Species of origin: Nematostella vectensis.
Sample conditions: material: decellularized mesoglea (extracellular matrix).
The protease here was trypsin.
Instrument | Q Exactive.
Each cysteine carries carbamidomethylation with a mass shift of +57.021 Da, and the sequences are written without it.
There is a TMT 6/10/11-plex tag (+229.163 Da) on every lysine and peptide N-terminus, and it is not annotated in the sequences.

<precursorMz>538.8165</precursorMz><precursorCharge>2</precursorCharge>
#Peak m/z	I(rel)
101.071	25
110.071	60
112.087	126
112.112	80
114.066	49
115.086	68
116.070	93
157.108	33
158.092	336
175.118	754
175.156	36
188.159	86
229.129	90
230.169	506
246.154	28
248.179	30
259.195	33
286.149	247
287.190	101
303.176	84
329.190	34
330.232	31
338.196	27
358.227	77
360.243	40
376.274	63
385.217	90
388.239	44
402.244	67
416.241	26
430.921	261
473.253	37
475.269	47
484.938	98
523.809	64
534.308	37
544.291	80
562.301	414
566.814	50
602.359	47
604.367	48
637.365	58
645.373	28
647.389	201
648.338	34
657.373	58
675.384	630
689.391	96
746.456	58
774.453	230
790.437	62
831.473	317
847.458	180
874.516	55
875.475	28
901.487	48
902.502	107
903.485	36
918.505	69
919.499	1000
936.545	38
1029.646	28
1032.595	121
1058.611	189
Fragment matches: {"immonium R-NH3": 112.087, "y1-H2O": 157.108, "y1-NH3": 158.092, "y1": 175.118, "y2-NH3": 229.129, "tag ion": 230.169, "y2": 246.154, "a1": 259.195, "y3-NH3": 286.149, "b1": 287.190, "y3": 303.176, "a2": 360.243, "y4-NH3": 385.217, "b2": 388.239, "y4": 402.244, "b3": 475.269, "a4": 534.308, "b4-H2O": 544.291, "b4": 562.301, "y6": 602.359, "a5": 647.389, "b5-H2O": 657.373, "b5": 675.384, "y7": 689.391, "a6": 746.456, "b6": 774.453, "y8": 790.437, "b7": 831.473, "a8": 874.516, "b8": 902.502}
Best candidate: GTSSLVGAR
Confidence in the match: very high
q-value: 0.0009 | Species: Nematostella vectensis | Residues whose order the peaks leave open: none